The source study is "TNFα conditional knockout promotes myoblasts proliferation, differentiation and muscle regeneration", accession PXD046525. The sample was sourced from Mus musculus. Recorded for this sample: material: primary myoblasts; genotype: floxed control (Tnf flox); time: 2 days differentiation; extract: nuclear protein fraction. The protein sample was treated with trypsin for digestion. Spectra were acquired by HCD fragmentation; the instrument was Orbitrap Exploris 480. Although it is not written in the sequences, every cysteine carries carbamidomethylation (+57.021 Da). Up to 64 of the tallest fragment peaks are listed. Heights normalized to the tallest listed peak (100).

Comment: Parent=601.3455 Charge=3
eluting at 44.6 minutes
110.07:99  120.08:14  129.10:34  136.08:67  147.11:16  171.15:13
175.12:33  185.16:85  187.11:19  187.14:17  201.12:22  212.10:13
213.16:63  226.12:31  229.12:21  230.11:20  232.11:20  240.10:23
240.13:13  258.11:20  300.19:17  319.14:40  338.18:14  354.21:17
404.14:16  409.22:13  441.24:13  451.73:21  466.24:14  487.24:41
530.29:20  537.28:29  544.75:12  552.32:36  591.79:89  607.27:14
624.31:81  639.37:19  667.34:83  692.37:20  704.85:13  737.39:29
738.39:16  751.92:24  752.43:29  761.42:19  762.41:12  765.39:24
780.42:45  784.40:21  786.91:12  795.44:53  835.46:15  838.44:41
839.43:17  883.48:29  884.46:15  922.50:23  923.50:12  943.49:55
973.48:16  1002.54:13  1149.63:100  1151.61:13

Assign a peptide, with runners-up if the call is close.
{"VLSPQKPTITLSAYQR": "99%"}

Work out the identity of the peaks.
1149.63: y10; 185.16: a2; 624.31: y5; 136.08: imm. Y; 213.16: b2; 795.44: y14^2+; 838.44: y7; 175.12: y1; 537.28: y4; 737.39: y6; 752.43: y13^2+ iso1; 751.92: y13^2+; 639.37: y11^2+; 354.21: PQK internal; 300.19: b3; 466.24: y3
Probably mixed in: QEYLDTLYR, 2+, precursor 600.80. Ions: 258.11: b2; 338.18: y2; 552.32: y4; 667.34: y5; 780.42: y6; 943.49: y7